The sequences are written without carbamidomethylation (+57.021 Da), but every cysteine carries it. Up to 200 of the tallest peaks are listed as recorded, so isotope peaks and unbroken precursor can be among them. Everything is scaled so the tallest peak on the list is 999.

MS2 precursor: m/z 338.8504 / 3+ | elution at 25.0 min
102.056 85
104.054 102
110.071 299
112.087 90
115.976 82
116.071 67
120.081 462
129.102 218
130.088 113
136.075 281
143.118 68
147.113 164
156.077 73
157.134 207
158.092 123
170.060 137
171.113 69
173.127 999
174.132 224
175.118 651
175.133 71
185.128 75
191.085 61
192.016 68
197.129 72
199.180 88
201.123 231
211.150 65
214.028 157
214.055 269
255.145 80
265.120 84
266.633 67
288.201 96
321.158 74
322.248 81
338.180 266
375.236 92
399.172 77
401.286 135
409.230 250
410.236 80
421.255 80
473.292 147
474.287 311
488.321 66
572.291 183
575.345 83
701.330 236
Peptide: ISIEYPHR (confidence 0.99)
Precursor mass error: -0.1 ppm; Share of listed intensity explained: 45%; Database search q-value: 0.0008; Protein: Glycerol-3-phosphate dehydrogenase 2 (glpD2, P9WN79); Neutral mass: 1013.529 Da; Residues the ladder does not order: I1-S2, P6-H7
Fragment assignments: 110.071 [immonium H]; 112.087 [immonium R-NH3]; 136.075 [immonium Y]; 158.092 [y1-NH3]; 173.127 [a2]; 174.132 [a2 isotope]; 175.118 [y1]; 201.123 [b2]; 409.230 [y3]; 410.236 [y3 isotope]; 572.291 [y4]; 701.330 [y5]

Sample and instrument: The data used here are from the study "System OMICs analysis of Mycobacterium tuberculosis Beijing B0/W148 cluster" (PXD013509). Sample organism: Mycobacterium tuberculosis. Cells grown statically in Middlebrook 7H9 with OADC, bead-beating lysis, SDS/DTT, 1D SDS-PAGE, in-gel trypsin digestion (fractionated or total load), C18 cleanup; nano-LC C18 with Q Exactive HF, data-dependent top-25 HCD. Enzymatic digestion was performed using trypsin.